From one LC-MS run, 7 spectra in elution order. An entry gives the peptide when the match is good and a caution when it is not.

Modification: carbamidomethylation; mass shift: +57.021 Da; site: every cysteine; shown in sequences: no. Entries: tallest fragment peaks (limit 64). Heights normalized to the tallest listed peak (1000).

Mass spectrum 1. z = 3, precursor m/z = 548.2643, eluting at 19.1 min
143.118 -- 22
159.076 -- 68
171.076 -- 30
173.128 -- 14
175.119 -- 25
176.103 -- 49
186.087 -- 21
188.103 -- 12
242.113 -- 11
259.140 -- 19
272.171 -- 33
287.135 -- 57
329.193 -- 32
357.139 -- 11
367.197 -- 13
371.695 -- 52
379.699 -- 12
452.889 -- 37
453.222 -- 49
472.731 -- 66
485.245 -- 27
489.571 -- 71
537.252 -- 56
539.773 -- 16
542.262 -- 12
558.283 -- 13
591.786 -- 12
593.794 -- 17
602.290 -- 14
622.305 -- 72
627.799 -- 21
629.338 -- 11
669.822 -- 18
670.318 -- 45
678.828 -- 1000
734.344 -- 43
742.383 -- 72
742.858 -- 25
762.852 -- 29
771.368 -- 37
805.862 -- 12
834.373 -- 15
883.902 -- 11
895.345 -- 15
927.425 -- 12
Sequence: TGQP[Oxidation]GLEGERGP[Oxidation]P[Oxidation]GSR, moderate, 75%
Annotation:
175.119 → y1
602.290 → y6
379.699 → y7^2+
472.731 → y9^2+
537.252 → y10^2+
593.794 → y11^2+
622.305 → y12^2+
678.828 → y13^2+
452.889 → y13^3+
742.858 → y14^2+
771.368 → y15^2+
159.076 → b2
287.135 → b3
927.425 → y9-NH3
669.822 → y13-H2O^2+
670.318 → y13-NH3^2+
734.344 → y14-NH3^2+
762.852 → y15-NH3^2+
259.140 → a3
542.262 → p-H2O^3+
171.076 → P[Oxidation]G internal
186.087 → GQ internal
242.113 → QP[Oxidation] internal
453.222 → y13^3+ M+1

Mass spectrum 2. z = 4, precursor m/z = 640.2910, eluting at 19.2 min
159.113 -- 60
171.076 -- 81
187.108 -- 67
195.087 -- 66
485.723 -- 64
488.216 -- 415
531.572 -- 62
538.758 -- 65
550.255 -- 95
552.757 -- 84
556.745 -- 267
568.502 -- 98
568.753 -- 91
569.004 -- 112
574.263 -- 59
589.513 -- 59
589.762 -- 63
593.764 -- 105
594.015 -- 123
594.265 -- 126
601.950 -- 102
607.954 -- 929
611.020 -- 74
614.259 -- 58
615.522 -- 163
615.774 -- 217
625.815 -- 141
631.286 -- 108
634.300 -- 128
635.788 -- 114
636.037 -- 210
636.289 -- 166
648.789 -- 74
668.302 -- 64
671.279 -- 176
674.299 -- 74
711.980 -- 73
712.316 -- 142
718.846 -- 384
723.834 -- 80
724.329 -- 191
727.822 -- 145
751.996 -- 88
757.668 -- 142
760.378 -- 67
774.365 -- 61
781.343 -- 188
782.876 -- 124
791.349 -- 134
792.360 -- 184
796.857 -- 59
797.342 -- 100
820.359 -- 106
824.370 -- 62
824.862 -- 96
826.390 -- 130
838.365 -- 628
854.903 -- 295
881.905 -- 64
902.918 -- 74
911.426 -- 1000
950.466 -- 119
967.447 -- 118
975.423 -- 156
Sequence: VSTHDQELGHLNN[Deamidated]HHGGSSSSGGSR, strong, 90%; or VSTHDQELGHLN[Deamidated]NHHGGSSSSGGSR, very weak, 10%
Same sequence; the site is what is uncertain.
Protein's organism: Homo sapiens
Annotation, taking the likeliest candidate:
550.255 → y6
781.343 → y9
838.365 → y10
975.423 → y11
488.216 → y11^2+
556.745 → y12^2+
614.259 → y13^2+
671.279 → y14^2+
727.822 → y15^2+
824.862 → y17^2+
711.980 → y21^3+
757.668 → y22^3+
568.502 → y22^4+
791.349 → y23^3+
593.764 → y23^4+
820.359 → y24^3+
615.522 → y24^4+
187.108 → b2
668.302 → b6
797.342 → b7
967.447 → b9
552.757 → b10^2+
723.834 → b13^2+
792.360 → b14^2+
574.263 → b15^3+
159.113 → a2
635.788 → p-H2O^4+
636.037 → p-NH3^4+
195.087 → GH internal
568.753 → y22^4+ M+1
569.004 → y22^4+ M+2
594.015 → y23^4+ M+1
594.265 → y23^4+ M+2
615.774 → y24^4+ M+1
636.289 → p-NH3^4+ M+1
712.316 → y21^3+ M+1

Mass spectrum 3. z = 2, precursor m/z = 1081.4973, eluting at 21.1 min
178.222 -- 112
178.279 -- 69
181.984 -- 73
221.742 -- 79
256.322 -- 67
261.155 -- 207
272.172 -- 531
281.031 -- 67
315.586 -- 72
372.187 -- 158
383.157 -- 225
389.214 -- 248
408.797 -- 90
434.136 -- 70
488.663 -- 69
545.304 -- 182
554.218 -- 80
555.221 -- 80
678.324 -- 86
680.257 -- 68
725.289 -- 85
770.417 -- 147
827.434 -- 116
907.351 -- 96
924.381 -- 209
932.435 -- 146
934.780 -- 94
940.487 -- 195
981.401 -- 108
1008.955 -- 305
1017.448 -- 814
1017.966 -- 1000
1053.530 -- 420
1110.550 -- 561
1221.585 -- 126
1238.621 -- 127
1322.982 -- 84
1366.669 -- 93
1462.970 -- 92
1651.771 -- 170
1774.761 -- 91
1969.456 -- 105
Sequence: GAP[Oxidation]GPDGNNGAQGP[Oxidation]P[Oxidation]GPQGVQGGK, moderate, 70%
Annotation:
261.155 → y3
389.214 → y4
545.304 → y6
770.417 → y8
827.434 → y9
940.487 → y10
1053.530 → y11
1110.550 → y12
1238.621 → y13
1366.669 → y15
1651.771 → y18
932.435 → y20^2+
924.381 → b11
372.187 → y4-NH3
1221.585 → y13-NH3
1008.955 → y22-NH3^2+
907.351 → b11-NH3
383.157 → P[Oxidation]GPD internal
554.218 → P[Oxidation]GPDGN internal

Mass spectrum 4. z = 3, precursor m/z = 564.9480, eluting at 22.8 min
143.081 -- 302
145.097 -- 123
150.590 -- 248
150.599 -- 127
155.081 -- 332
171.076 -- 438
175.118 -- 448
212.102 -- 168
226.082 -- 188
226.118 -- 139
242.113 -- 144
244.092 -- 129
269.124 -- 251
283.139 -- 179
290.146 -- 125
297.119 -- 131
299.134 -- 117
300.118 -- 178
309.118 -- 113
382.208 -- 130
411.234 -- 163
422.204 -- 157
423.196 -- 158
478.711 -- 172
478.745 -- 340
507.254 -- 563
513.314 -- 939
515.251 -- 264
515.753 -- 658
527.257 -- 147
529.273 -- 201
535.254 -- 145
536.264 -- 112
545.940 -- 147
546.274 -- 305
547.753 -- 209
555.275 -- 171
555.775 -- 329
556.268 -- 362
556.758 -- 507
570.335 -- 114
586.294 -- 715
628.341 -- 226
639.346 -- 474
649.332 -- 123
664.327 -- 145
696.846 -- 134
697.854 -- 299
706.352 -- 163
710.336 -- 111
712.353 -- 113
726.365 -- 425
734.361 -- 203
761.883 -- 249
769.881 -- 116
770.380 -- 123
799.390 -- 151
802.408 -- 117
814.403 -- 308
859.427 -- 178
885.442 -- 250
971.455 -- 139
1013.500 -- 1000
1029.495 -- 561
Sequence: GP[Oxidation]AGPNGIP[Oxidation]GEKGPAGER, very weak, 35%
Annotation:
175.118 → y1
529.273 → y5
586.294 → y6
1013.500 → y10
507.254 → y10^2+
649.332 → y13^2+
697.854 → y14^2+
726.365 → y15^2+
761.883 → y16^2+
545.940 → y17^3+
171.076 → b2
242.113 → b3
299.134 → b4
143.081 → a2
226.118 → AGP internal
269.124 → GPN internal
283.139 → GPAG internal
300.118 → P[Oxidation]GE internal
382.208 → PNGI internal

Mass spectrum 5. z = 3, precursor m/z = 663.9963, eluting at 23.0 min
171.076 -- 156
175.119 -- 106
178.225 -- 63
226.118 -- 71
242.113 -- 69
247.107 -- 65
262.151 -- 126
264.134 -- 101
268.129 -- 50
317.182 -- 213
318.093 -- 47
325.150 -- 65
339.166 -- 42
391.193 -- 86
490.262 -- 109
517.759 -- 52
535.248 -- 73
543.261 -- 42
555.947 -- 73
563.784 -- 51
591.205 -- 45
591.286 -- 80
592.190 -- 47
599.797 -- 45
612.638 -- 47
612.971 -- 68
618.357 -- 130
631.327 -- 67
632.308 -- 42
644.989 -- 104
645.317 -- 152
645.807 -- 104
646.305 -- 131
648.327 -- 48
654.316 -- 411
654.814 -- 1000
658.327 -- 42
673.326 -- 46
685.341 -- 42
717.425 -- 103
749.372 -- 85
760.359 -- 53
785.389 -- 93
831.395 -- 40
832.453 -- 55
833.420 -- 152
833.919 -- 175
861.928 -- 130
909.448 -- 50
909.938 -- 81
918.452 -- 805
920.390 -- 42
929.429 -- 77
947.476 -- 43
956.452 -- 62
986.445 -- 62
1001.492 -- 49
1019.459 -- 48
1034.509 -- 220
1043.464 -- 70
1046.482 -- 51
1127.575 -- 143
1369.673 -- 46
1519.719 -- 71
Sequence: GPP[Oxidation]GPAGANGAP[Oxidation]GLRGGAGEP[Oxidation]GK, weak, 40%
Annotation:
317.182 → y3
1127.575 → y12
1369.673 → y15
685.341 → y15^2+
749.372 → y17^2+
833.420 → y19^2+
861.928 → y20^2+
918.452 → y21^2+
612.638 → y21^3+
644.989 → y22^3+
268.129 → b3
325.150 → b4
909.448 → y21-H2O^2+
909.938 → y21-NH3^2+
226.118 → GPA internal
242.113 → GAP[Oxidation] internal
339.166 → P[Oxidation]GPA internal
612.971 → y21^3+ M+1
645.317 → y22^3+ M+1
833.919 → y19^2+ M+1

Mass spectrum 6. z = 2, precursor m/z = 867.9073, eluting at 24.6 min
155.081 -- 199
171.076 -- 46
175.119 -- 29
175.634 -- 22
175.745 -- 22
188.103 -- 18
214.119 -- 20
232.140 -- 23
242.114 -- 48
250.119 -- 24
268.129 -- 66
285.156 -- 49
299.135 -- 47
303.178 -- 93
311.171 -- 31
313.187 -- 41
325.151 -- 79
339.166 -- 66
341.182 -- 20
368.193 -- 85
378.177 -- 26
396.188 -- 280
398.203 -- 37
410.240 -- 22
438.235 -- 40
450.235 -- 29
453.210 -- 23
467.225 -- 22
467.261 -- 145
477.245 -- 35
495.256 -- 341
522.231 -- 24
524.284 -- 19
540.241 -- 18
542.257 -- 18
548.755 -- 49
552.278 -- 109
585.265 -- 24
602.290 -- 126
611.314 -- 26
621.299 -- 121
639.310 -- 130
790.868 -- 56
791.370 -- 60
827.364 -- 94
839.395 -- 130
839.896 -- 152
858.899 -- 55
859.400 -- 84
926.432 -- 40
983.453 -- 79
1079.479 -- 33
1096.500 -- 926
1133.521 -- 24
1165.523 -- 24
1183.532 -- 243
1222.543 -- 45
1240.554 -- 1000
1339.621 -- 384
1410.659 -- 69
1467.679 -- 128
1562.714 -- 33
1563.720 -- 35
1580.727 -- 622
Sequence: GPP[Oxidation]GP[Oxidation]P[Oxidation]GSSGPP[Oxidation]GPAGATGR, very weak, 25%; or GPP[Oxidation]GPP[Oxidation]GSSGP[Oxidation]P[Oxidation]GPAGATGR, very weak, 5%; or GPP[Oxidation]GPP[Oxidation]GSSGPP[Oxidation]GP[Oxidation]AGATGR, very weak, 5%
Same sequence; the site is what is uncertain.
Annotation, taking the likeliest candidate:
175.119 → y1
232.140 → y2
477.245 → y11^2+
1410.659 → y16
1467.679 → y17
1580.727 → y18
790.868 → y18^2+
839.395 → y19^2+
155.081 → b2
268.129 → b3
325.151 → b4
1562.714 → y18-H2O
250.119 → b3-H2O
858.899 → p-H2O^2+
859.400 → p-NH3^2+
242.114 → SGP internal
339.166 → P[Oxidation]GPA internal
396.188 → P[Oxidation]GPAG internal
398.203 → PAGAT internal
467.225 → P[Oxidation]GPAGA internal
791.370 → y18^2+ M+1
839.896 → y19^2+ M+1
1563.720 → y18-H2O M+1

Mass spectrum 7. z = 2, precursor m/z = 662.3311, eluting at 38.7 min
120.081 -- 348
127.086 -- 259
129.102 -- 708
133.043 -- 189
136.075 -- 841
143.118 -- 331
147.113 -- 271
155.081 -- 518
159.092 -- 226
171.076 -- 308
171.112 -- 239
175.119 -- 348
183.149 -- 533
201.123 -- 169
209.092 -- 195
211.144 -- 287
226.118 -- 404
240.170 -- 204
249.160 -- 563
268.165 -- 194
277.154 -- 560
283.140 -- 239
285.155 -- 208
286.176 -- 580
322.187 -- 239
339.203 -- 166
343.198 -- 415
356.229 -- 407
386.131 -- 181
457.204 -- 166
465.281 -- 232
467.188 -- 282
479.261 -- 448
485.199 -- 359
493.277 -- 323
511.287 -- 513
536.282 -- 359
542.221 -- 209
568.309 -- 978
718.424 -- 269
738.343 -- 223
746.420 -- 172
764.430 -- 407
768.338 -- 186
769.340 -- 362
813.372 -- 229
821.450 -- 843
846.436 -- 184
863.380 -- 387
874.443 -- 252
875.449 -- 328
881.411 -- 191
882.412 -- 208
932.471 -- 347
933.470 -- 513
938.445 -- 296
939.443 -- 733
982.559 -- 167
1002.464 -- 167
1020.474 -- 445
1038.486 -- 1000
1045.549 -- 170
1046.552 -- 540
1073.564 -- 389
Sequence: GSDGSVGPVGPAGPIG, strong, 90%
Protein's organism: Homo sapiens
Annotation:
286.176 → y3
343.198 → y4
511.287 → y6
568.309 → y7
764.430 → y9
821.450 → y10
813.372 → b10
1038.486 → b13
171.112 → y2-H2O
268.165 → y3-H2O
386.131 → b5-H2O
485.199 → b6-H2O
542.221 → b7-H2O
738.343 → b9-H2O
1020.474 → b13-H2O
226.118 → GPA internal
283.140 → GPAG internal
339.203 → AGPI internal
479.261 → PVGPAG internal

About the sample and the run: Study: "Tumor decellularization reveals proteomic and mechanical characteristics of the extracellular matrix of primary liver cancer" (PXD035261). Biological source: Homo sapiens. The study characterizes the extracellular matrix of primary liver cancers (hepatocellular carcinoma and cholangiocarcinoma) by decellularizing tumor and adjacent liver tissue and profiling the matrix proteome, alongside mechanical testing. Tumor and adjacent non-tumor matrix scaffolds from patients were analyzed by label-free proteomics, some with repeat injections. Peptides were produced with trypsin as the protease. Run on Orbitrap Fusion Lumos, fragmented with HCD.